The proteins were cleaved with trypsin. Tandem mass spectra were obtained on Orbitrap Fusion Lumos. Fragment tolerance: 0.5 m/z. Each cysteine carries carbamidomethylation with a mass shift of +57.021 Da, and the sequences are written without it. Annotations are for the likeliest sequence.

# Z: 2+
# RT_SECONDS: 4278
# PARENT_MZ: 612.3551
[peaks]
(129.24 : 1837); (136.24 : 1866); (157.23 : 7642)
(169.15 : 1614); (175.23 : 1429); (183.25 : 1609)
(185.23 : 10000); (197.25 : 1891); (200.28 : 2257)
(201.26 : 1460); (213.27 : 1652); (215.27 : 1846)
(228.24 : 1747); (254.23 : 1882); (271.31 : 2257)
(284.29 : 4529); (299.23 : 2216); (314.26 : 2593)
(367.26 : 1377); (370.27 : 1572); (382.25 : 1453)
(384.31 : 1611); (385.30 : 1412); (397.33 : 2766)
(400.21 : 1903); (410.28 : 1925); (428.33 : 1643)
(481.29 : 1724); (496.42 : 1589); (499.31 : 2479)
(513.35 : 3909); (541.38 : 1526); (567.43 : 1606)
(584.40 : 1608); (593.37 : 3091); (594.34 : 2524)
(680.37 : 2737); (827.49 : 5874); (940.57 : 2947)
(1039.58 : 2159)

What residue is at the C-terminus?
Lysine (K).

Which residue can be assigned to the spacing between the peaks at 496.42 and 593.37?
The spacing comes out at 96.95. That corresponds to proline (P), residue mass 97.05.

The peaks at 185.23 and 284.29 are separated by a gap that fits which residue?
Gap: 99.06 | Match: valine (V) | Residue mass: 99.07

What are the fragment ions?
* 496.42 = y4
* 593.37 = y5
* 680.37 = y6
* 827.49 = y7
* 940.57 = y8
* 1039.58 = y9
* 185.23 = b2
* 284.29 = b3
* 129.24 = y1-H2O
* 157.23 = a2
* 397.33 = b4 or y3
* 136.24 = Y immonium

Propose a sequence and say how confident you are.
AIVIFSPVYSK, very strong, 99%

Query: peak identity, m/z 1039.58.
Peak at m/z 1039.58, assigned y9: the last 9 residues (VIFSPVYSK), charge 1+.